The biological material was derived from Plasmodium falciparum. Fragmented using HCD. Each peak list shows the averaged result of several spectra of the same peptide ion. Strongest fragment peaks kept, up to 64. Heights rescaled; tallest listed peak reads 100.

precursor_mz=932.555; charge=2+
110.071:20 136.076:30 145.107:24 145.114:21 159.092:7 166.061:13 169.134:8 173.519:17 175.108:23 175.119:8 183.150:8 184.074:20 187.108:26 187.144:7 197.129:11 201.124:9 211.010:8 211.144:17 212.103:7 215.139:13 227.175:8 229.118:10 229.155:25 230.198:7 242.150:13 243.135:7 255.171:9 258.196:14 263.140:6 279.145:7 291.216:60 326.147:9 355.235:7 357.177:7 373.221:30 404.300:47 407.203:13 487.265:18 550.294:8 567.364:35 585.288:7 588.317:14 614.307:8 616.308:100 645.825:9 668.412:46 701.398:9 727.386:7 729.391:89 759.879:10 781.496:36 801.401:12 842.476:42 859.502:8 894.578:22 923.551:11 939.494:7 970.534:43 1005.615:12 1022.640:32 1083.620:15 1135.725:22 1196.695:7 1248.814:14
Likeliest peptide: (+144.10)-IDNELIQILTYLK(+144.10)
Match confidence: 99%
Formula: C81[13C]6H146N18[15N]2O24; Monoisotopic mass: 1863.0961 Da; Explained intensity: 70%; Backbone bonds with an ion: 12 of 12; Stretches of unproven order: none
Assigned peaks:
110.071 20 ?
136.076 30 imm. Y
145.107 24 tag ion
145.114 21 ?
159.092 7 ?
166.061 13 ?
169.134 8 ?
173.519 17 ?
175.108 23 ?
175.119 8 ?
183.150 8 ?
184.074 20 ?
187.108 26 ?
187.144 7 internal LT-28
197.129 11 internal LT-18
201.124 9 ?
211.010 8 ?
211.144 17 ?
212.103 7 ?
215.139 13 internal LT
227.175 8 internal LI
229.118 10 ?
229.155 25 ?
230.198 7 a1
242.150 13 internal IQ
243.135 7 internal EL
255.171 9 ?
258.196 14 b1
263.140 6 ?
279.145 7 ?
291.216 60 y1
326.147 9 ?
355.235 7 internal LIQ
357.177 7 internal NEL
373.221 30 b2
404.300 47 y2
407.203 13 ?
487.265 18 b3
550.294 8 ?
567.364 35 y3
585.288 7 ?
588.317 14 a4
614.307 8 ?
616.308 100 b4
645.825 9 ?
668.412 46 y4
701.398 9 a5
727.386 7 ?
729.391 89 b5
759.879 10 ?
781.496 36 y5
801.401 12 ?
842.476 42 b6
859.502 8 ?
894.578 22 y6
923.551 11 precursor-18^2
939.494 7 ?
970.534 43 b7
1005.615 12 y7-17
1022.640 32 y7
1083.620 15 b8
1135.725 22 y8
1196.695 7 b9
1248.814 14 y9